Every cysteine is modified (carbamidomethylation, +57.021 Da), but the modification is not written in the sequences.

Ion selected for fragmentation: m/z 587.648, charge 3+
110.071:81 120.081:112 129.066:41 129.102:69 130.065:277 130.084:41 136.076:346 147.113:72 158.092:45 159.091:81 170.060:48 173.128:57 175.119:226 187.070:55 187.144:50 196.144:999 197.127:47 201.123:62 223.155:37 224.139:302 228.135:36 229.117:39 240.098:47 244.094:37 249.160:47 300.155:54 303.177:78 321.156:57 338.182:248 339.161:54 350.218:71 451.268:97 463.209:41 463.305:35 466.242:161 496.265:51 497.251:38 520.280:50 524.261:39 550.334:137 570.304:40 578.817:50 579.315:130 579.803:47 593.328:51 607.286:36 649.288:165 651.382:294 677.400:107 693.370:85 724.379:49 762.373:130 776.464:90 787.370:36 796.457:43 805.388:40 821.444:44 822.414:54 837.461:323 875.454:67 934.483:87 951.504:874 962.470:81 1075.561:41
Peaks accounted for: 175.119: y1 +R; 303.177: y3 +AG; 466.242: y4 +Y; 579.315: y5 +L; 693.370: y6 +N; 822.414: y7 +E; 350.218: b3 +IVH; 463.305: b4 +I; 677.400: b6 +VD; 776.464: b7 +V; 158.092: y1-NH3; 805.388: y7-NH3; 110.071: Imm-H; 136.076: Imm-Y
Peptide: IVHIVDVYENLYAGR
Assignment confidence: 99%
Formula: C81H125N21O23; Theoretical neutral mass: 1759.9257 Da; Share of listed intensity explained: 21%; Bond coverage: 10 of 14; Taxon: Mus musculus; Measured neutral mass: 1759.922 Da; Specificity: one end was not made by the enzyme; Stretches of unproven order: I1-H3, V5-D6, A13-G14

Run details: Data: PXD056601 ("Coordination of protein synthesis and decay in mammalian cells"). Taxonomy: Mus musculus. enzyme=trypsin. Acquisition details: instrument Orbitrap Exploris 480, fragmentation HCD.